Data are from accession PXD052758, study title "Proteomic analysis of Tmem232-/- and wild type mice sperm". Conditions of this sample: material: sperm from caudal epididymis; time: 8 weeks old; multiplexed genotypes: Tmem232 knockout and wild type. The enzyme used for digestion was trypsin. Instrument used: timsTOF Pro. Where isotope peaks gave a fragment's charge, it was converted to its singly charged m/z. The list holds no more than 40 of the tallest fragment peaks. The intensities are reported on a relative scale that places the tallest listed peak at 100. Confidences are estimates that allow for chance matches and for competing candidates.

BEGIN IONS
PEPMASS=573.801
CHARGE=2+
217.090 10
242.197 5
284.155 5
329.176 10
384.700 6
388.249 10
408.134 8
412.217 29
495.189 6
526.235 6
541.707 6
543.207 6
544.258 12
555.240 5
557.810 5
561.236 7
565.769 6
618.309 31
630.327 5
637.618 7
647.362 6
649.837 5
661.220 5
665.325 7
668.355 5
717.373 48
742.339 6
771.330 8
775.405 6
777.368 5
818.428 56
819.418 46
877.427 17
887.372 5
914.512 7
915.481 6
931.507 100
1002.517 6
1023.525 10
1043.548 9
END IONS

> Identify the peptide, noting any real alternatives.
SQLTVDDIQK
Probability: 99%

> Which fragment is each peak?
mz,ion
931.507,y8
818.428,y7
717.373,y6
618.309,y5
412.217,b4-18
329.176,b3
388.249,y3
742.339,b7-17

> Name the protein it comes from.
Glucose-6-phosphate 1-dehydrogenase 2 (G6pd2, P97324), residues 73 to 82.

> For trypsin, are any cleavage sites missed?
No missed sites.

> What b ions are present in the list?
b3.

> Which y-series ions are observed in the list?
y3, y5, y6, y7 and y8.